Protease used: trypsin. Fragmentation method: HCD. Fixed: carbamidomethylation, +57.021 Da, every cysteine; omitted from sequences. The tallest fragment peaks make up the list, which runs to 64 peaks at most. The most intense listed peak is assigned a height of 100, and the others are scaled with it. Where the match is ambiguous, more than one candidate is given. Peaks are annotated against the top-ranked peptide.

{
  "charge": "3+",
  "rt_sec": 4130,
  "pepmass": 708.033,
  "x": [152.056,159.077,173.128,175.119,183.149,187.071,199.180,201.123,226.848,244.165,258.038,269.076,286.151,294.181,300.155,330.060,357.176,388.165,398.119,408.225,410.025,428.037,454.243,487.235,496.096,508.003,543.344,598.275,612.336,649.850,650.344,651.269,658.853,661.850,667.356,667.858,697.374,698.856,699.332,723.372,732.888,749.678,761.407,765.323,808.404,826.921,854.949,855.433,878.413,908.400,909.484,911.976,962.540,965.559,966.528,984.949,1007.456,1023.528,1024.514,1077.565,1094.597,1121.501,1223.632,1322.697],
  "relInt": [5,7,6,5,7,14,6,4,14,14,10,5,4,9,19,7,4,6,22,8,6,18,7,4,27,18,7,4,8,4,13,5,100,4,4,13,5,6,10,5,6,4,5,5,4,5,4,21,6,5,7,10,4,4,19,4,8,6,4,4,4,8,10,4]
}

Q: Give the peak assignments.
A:
  244.165 y2+
  612.336 y6+
  966.528 y9+
  1094.597 y10+
  1223.632 y11+
  1322.697 y12+
  661.850 y12++
  697.374 y13++
  732.888 y14++
  826.921 y16++
  855.433 y17++
  911.976 y18++
  187.071 b2+
  300.155 b3+
  1077.565 y10-NH3+
  1024.514 y20-NH3++
  159.077 a2+
  357.176 internal-VEQ

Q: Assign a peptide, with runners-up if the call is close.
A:
#1 GEILGGMAAVEQPEKPAAQ[+0.9840]PK: 0.90

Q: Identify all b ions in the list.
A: b2 and b3.

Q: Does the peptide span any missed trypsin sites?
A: Zero.

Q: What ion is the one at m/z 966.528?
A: The ion at m/z 966.528 is y9+, corresponding to the last 9 residues (PEKPAAQPK), charge 1+.